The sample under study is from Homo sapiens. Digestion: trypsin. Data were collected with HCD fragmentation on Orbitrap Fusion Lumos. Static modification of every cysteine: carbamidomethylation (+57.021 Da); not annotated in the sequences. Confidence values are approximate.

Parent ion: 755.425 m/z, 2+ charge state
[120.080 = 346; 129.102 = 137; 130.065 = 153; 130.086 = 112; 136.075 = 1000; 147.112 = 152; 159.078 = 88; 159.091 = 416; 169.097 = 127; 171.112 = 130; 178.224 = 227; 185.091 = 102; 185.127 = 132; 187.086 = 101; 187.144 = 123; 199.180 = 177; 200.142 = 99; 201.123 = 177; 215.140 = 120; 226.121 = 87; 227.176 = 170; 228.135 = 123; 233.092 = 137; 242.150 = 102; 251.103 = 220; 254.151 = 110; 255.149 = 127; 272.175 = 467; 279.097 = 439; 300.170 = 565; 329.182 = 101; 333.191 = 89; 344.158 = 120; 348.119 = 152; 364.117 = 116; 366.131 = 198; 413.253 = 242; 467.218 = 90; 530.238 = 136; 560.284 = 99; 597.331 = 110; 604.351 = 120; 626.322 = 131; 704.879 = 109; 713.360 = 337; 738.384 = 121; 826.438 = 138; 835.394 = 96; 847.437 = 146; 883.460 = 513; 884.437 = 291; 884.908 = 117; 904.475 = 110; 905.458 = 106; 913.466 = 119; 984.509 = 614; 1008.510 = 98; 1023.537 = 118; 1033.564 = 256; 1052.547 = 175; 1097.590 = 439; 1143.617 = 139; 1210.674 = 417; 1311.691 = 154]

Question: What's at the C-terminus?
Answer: Arginine, symbol R.

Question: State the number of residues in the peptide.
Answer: 13 residues long.

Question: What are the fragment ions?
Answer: 185.127 y1 +R(+10), 626.322 y5, 713.360 y6 +S, 826.438 y7 +I, 883.460 y8 +G, 984.509 y9 +T, 1097.590 y10 +L, 1210.674 y11 +L, 300.170 b2 +WL, 413.253 b3 +L, 597.331 y11-NH3++, 272.175 a2, 329.182 int. GISA, 159.091 immonium W

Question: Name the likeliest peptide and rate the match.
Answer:
* WLLLTGISAQQNR(+10): 99%

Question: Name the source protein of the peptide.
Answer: Clathrin heavy chain 1 (CLTC, Q00610), residues 164 to 176.

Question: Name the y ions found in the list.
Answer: y1, y5, y6, y7, y8, y9, y10 and y11.

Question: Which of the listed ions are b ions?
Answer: b2 and b3.

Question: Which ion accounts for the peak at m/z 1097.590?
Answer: The identity of the m/z 1097.590 peak is y10: the last 10 residues (LTGISAQQNR), charge 1+.